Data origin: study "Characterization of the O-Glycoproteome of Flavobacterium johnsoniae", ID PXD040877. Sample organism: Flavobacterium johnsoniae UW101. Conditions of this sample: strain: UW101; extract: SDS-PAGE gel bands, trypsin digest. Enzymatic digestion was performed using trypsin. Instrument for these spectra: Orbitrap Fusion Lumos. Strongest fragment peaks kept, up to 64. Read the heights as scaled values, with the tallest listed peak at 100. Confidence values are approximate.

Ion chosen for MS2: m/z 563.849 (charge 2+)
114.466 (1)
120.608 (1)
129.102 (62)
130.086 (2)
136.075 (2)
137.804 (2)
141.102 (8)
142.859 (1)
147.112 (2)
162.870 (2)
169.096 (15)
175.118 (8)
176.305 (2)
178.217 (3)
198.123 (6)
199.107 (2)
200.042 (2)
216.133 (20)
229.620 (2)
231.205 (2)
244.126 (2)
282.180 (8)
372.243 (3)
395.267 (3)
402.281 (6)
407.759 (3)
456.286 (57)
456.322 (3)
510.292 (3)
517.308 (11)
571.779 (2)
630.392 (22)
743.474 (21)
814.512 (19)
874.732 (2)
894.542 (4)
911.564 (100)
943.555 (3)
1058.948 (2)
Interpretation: SKPAIIDVKR, confident, 99%
Calculated mass: 1125.6870 Da
Explained intensity: 76%
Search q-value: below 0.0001
Taxon: Flavobacterium johnsoniae
Observed mass: 1125.683 Da
Residues whose order the peaks leave open: S1-K2, V8-K9
Peak labels: 141.102 [internal PA-CO], 169.096 [internal PA], 175.118 [y1+], 198.123 [b2-H2O+], 199.107 [b2-NH3+], 216.133 [b2+], 282.180 [internal PAI], 372.243 [y6++], 395.267 [internal PAII], 402.281 [y3+], 407.759 [y7++], 456.286 [y8++], 510.292 [internal PAIID], 517.308 [y4+], 630.392 [y5+], 743.474 [y6+], 814.512 [y7+], 894.542 [y8-NH3+], 911.564 [y8+]